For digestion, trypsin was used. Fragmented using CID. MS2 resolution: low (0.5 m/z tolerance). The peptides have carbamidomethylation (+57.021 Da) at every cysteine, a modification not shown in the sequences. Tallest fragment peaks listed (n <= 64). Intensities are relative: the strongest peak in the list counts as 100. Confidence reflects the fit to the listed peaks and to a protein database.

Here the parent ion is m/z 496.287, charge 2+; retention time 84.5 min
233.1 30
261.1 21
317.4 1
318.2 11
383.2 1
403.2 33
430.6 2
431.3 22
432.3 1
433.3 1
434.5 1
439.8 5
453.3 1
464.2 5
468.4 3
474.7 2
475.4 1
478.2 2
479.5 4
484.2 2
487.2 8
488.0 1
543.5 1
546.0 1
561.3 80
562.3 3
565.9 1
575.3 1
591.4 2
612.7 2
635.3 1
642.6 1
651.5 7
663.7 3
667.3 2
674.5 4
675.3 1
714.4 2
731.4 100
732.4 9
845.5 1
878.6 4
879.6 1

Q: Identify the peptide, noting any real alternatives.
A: LFGIPM[+15.9949]GIK
ID confidence: confident, 99%
Close rivals: none in contention

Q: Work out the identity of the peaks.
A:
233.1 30 ?
261.1 21 b2+
317.4 1 ?
318.2 11 b3+
383.2 1 ?
403.2 33 ?
430.6 2 ?
431.3 22 b4+
432.3 1 b4+ isotope
433.3 1 ?
434.5 1 ?
439.8 5 y8++
453.3 1 ?
464.2 5 y4+
468.4 3 ?
474.7 2 ?
475.4 1 ?
478.2 2 ?
479.5 4 ?
484.2 2 ?
487.2 8 precursor-H2O++
488.0 1 ?
543.5 1 ?
546.0 1 ?
561.3 80 y5+
562.3 3 y5+ isotope
565.9 1 ?
575.3 1 ?
591.4 2 ?
612.7 2 ?
635.3 1 ?
642.6 1 ?
651.5 7 ?
663.7 3 ?
667.3 2 ?
674.5 4 y6+
675.3 1 ?
714.4 2 ?
731.4 100 y7+
732.4 9 b7+
845.5 1 ?
878.6 4 y8+
879.6 1 y8+ isotope

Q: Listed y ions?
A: y4, y5, y6, y7 and y8.

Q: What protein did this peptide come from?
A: Glutamyl-tRNA(Gln) amidotransferase subunit A (gatA, A6QIC8), residues 71 to 79.

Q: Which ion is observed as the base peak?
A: It is y7+ at m/z 731.4: the last 7 residues (GIPMGIK), charge 1+.

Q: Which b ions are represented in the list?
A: b2, b3, b4 and b7.